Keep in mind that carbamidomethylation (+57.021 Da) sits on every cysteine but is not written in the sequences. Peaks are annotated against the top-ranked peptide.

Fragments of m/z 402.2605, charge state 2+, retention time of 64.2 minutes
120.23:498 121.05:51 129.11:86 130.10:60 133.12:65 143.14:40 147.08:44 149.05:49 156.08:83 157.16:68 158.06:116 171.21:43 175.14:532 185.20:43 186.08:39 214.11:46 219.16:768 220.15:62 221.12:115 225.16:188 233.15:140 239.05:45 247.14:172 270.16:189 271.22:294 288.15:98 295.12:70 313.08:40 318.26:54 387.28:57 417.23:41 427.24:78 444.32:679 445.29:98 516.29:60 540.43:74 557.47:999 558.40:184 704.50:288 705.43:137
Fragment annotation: y1 +R 175.14, y2 +L 288.15, y3 +V 387.28, y4 +G 444.32, y5 +L 557.47, y6 +F 704.50, b2 +VF 247.14, b4 +LG 417.23, b5 +V 516.29, y1-17 158.06, y2-18 270.16, y2-17 271.22, y4-17 427.24, y5-17 540.43, a2 219.16, imm(F) 120.23, y4 isotope 445.29, y5 isotope 558.40, y6 isotope 705.43
Best match: VFLGVLR - firm
Modifications: none
Formula: C39H66N10O8
Theoretical neutral mass: 802.5065 Da
Precursor error: -0.1 ppm
Intensity explained: 79%
Bond coverage: 6 of 6
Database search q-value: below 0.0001
Taxon: Mycolicibacterium smegmatis
Measured neutral mass: 802.506 Da

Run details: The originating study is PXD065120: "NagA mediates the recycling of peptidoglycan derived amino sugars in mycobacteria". Taxon: Mycolicibacterium smegmatis. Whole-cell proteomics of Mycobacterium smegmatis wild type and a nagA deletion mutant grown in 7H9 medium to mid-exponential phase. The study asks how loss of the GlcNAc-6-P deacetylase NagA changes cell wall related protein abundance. Conditions of this sample: material: whole cells; medium: Middlebrook 7H9; time: mid-exponential phase (OD600 0.8); genotype: wild type. Protein digestion was performed with trypsin. The instrument in this experiment was Orbitrap Fusion. MS2 resolution: low (0.5 m/z tolerance).